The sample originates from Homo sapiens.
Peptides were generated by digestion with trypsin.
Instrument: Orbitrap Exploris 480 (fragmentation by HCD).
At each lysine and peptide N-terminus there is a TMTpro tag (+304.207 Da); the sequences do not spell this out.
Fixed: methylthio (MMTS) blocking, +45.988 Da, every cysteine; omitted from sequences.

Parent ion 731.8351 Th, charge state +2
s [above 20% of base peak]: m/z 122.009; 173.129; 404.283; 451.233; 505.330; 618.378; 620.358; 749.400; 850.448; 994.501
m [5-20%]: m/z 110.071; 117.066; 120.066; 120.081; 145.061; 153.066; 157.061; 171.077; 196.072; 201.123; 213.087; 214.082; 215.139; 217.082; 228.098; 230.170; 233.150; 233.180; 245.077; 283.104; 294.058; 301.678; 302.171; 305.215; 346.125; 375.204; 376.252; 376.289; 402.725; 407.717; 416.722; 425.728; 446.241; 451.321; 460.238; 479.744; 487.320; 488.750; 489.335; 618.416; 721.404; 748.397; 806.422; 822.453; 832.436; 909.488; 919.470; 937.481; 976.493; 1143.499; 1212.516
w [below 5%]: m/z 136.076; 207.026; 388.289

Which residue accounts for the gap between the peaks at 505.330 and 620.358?
The gap is 115.028, which matches aspartate (D), residue mass 115.027.

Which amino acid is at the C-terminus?
T, that is, threonine.

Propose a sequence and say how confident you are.
VTDETSGCSLT, 99%

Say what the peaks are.
117.07 internal SG-CO | 120.07 y1 | 145.06 internal SG | 173.13 internal SL-CO | 201.12 internal SL | 207.03 internal GC | 215.14 y2-H2O | 217.08 internal TD | 233.15 y2 | 245.08 internal DE | 294.06 internal SGC | 302.17 y3-H2O | 305.22 whole tag | 346.13 internal TDE | 376.29 a1 | 404.28 b1 | 487.32 b2-H2O | 505.33 b2 | 620.36 b3 | 721.40 a4 | 749.40 b4 | 822.45 a5 | 832.44 b5-H2O | 850.45 b5 | 909.49 a6 | 919.47 b6-H2O | 937.48 b6 | 976.49 b7-H2O | 994.50 b7 | 1143.50 b8 | 1212.52 b9-H2O